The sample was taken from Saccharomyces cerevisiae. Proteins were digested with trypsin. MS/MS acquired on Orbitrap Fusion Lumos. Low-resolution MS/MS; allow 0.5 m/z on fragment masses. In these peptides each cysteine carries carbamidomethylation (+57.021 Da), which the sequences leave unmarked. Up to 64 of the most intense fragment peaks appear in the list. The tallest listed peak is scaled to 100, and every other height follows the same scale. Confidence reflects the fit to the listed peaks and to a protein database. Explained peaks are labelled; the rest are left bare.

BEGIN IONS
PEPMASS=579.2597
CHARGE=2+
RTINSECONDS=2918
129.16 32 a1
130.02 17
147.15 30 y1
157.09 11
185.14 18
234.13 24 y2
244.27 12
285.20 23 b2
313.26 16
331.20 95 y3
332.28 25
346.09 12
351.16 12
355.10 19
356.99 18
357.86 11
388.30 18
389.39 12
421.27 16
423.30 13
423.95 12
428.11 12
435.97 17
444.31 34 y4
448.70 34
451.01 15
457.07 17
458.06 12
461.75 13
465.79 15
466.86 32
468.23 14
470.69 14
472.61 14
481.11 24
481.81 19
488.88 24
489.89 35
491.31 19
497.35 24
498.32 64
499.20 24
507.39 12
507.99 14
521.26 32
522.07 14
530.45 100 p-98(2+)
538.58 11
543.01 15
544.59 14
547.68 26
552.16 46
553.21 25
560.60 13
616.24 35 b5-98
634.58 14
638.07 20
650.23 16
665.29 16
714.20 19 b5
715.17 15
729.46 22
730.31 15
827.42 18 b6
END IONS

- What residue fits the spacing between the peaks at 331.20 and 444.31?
  Observed 113.11, residue mass 113.08, matched to leucine or isoleucine (L/I).

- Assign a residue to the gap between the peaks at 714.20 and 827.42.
  The distance between the peaks is 113.22, which fits the residue mass of leucine or isoleucine (L/I), 113.08.

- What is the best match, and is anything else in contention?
  RQS[+79.9663]M[+15.9949]DIPSK
Reliability: high

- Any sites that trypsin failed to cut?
  1, after R1.